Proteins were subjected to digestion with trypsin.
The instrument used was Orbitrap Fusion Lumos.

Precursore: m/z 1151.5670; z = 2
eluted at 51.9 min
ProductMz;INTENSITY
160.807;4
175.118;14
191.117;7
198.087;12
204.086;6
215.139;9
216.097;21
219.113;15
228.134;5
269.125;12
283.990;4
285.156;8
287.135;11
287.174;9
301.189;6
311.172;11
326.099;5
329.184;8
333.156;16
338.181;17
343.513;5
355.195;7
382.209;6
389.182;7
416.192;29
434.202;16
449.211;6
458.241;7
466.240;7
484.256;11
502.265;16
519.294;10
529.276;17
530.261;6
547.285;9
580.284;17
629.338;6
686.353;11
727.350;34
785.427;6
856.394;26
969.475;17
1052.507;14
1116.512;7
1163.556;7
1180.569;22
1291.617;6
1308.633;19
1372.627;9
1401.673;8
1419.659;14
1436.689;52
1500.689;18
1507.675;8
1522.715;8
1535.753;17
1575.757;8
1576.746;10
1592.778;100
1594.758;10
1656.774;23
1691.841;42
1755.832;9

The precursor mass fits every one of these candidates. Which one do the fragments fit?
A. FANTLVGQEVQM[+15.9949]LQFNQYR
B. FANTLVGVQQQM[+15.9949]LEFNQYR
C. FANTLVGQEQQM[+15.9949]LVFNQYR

B, peptide FANTLVGVQQQM[+15.9949]LEFNQYR. b and y ion matches: 12 for A, 16 for B and 12 for C.

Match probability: 99%
What each peak is:
y1	175.118
a2	191.117
b2	219.113
internal-ANT-H2O	269.125
internal-GVQ	285.156
internal-ANT	287.135
internal-NTL-H2O	311.172
internal-NTL	329.184
b3	333.156
y2	338.181
internal-QM[+15.9949]L	389.182
b4-H2O	416.192
b4	434.202
y3-NH3	449.211
y3	466.240
a5	519.294
b5-H2O	529.276
b5-NH3	530.261
b5	547.285
y4	580.284
b7-NH3	686.353
y5	727.350
y6	856.394
y7	969.475
y8-CH4SO	1052.507
y8	1116.512
y9-CH4SO	1180.569
y10-CH4SO	1308.633
y10	1372.627
y11-CH4SO	1436.689
y11	1500.689
y12-CH4SO	1535.753
y13-CH4SO	1592.778
y13	1656.774
y14-CH4SO	1691.841
y14	1755.832